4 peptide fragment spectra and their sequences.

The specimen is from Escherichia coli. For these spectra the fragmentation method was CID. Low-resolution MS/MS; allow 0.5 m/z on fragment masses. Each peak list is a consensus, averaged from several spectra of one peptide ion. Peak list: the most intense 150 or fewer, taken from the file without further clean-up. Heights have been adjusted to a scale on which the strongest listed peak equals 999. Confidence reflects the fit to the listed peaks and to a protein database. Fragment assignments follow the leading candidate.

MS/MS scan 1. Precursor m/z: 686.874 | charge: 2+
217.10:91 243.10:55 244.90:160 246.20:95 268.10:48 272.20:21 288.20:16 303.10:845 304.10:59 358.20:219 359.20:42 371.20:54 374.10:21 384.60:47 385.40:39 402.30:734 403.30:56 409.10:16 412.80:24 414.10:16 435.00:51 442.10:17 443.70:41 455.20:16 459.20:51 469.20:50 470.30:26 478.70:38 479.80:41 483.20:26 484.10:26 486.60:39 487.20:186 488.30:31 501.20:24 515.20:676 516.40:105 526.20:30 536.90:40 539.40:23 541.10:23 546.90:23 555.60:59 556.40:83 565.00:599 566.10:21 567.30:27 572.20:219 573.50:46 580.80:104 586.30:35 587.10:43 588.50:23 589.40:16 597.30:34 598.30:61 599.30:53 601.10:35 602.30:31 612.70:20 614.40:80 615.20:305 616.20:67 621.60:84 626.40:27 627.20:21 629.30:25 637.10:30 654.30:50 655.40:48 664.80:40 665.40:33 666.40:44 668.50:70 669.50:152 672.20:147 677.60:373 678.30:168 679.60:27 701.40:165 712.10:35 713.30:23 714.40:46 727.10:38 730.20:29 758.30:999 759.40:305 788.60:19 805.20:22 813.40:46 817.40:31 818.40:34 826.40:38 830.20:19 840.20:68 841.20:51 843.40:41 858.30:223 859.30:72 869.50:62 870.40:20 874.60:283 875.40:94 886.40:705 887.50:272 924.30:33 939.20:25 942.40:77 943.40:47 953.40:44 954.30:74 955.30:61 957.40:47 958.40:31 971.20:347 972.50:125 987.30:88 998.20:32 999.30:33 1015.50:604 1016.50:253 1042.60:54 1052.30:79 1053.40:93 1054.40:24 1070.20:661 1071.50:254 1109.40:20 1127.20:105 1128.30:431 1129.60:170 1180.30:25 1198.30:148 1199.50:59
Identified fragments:
217.10	a2
244.90	b2
246.20	y2
303.10	y3
358.20	b3
359.20	b3+i
402.30	y4
403.30	y4+i
459.20	a4
469.20	b4-H2O
487.20	b4
488.30	b4+i
515.20	y5
565.00	y10^2
598.30	b5-NH3
615.20	b5
616.20	b5+i
621.60	y11^2
654.30	b6-H2O
672.20	b6
677.60	p-H2O^2
701.40	y6
758.30	y7
759.40	y7+i
840.20	b7-H2O
858.30	b7
859.30	b7+i
886.40	y8
887.50	y8+i
953.40	b8-H2O
971.20	b8
1015.50	y9
1016.50	y9+i
1053.40	b9-NH3
1054.40	b9-NH3+i
1109.40	b10-H2O
1128.30	y10
1198.30	b11
1199.50	b11+i
Best candidate: MLLEQGWLVGAR
Match confidence: near certain, 99%

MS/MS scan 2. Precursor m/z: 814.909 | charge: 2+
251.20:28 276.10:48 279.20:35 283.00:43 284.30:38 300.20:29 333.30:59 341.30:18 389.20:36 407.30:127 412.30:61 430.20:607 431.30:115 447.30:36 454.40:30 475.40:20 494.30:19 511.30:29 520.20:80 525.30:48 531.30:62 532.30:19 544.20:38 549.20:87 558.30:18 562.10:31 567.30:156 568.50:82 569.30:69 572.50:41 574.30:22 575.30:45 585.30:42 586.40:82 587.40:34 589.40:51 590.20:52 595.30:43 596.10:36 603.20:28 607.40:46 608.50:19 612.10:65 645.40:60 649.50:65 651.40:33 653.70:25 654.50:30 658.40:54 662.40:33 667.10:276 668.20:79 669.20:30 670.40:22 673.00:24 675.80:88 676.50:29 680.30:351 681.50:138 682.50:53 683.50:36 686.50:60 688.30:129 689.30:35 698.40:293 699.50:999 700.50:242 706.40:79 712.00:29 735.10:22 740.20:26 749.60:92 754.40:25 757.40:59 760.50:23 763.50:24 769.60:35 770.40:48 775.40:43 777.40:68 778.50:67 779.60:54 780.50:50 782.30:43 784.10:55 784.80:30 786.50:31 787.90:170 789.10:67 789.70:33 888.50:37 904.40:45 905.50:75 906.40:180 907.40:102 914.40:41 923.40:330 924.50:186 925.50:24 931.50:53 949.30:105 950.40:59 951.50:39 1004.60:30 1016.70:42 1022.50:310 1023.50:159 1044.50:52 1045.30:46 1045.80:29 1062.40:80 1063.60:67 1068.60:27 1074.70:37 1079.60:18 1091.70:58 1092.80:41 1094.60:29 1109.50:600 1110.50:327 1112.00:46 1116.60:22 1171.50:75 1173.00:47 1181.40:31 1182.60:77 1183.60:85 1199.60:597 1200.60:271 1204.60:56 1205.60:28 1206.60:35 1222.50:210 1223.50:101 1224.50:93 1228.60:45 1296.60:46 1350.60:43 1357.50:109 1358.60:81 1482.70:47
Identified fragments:
276.10	y2
279.20	b2
407.30	b3
430.20	y4
431.30	y4+i
520.20	b4
549.20	y5-H2O
567.30	y5
590.20	b5-NH3
607.40	b5
608.50	b5+i
675.80	y12^2
680.30	y6
688.30	b6-H2O
706.40	b6
749.60	y13^2
777.40	y7-H2O
905.50	y8-H2O
906.40	y8-NH3
907.40	y8-NH3+i
923.40	y8
924.50	y8+i
949.30	b8
950.40	b8+i
1022.50	y9
1023.50	y9+i
1044.50	b9-H2O
1062.40	b9
1063.60	b9+i
1109.50	y10
1110.50	y10+i
1182.60	b10-NH3
1199.60	b10
1200.60	b10+i
1204.60	y11-H2O
1222.50	y11
1223.50	y11+i
1296.60	b11
1350.60	y12
1482.70	b13
Best candidate: MFQLSVQDIHPGEK
Match confidence: near certain, 99%

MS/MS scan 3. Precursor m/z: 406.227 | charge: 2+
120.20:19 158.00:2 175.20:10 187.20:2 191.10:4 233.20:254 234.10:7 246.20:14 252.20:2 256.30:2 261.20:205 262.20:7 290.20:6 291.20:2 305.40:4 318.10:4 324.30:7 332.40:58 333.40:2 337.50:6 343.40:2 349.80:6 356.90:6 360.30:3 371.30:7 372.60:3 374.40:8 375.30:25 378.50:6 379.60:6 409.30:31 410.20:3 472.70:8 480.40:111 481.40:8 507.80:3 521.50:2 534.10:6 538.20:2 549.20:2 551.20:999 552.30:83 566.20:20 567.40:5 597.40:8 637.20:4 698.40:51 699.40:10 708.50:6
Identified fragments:
233.20	a2
261.20	b2
332.40	b3
375.30	a4
409.30	y3
410.20	y3+i
480.40	y4
481.40	y4+i
551.20	y5
552.30	y5+i
698.40	y6
699.40	y6+i
Best candidate: LFAAYAR
Match confidence: near certain, 99%

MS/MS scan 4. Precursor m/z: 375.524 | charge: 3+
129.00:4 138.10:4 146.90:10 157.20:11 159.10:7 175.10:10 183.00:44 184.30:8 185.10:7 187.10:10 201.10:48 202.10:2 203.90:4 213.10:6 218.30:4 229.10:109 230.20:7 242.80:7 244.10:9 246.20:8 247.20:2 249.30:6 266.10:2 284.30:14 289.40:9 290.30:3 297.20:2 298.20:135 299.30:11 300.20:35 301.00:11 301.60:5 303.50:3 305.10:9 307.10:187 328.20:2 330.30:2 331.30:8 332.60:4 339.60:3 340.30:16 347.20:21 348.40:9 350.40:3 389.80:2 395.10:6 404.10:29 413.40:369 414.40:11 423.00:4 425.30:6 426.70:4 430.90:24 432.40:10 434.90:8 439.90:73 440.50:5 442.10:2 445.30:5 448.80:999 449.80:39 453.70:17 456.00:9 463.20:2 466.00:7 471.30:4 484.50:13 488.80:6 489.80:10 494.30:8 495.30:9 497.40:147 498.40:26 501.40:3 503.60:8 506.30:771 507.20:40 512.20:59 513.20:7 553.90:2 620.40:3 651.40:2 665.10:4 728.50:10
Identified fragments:
201.10	a2
229.10	b2
298.20	y5-H2O^2
300.20	b3
307.10	y5^2
347.20	y3
404.10	y7-H2O^2
413.40	y7^2
448.80	y8^2
497.40	y9-H2O^2
506.30	y9^2
512.20	b5
513.20	b5+i
Best candidate: IDAPDEHTVK
Match confidence: near certain, 99%